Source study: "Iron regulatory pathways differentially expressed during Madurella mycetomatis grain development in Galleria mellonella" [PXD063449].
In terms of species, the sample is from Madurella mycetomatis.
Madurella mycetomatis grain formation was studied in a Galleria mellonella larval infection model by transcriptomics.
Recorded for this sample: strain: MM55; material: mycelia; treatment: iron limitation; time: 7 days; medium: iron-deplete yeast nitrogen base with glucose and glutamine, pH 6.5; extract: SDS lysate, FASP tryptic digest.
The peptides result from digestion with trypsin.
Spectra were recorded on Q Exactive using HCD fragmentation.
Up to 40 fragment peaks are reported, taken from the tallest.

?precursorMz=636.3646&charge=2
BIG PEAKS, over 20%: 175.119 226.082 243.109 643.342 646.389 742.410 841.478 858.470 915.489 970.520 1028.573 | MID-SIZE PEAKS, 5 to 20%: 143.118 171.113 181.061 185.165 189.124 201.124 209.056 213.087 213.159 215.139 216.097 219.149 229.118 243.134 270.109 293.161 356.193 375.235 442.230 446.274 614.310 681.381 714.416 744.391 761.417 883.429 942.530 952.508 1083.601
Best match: KVTEAGGVVELVA [90%]
Monoisotopic mass: 1270.7133 Da | Precursor mass error: +1.1 ppm | Intensity explained: 31% | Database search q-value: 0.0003
What each peak is:
  171.113 y2-H2O
  189.124 y2
  643.342 b7
  714.416 a8
  742.410 b8
  841.478 b9
  942.530 a10
  952.508 b10-H2O
  970.520 b10
  1083.601 b11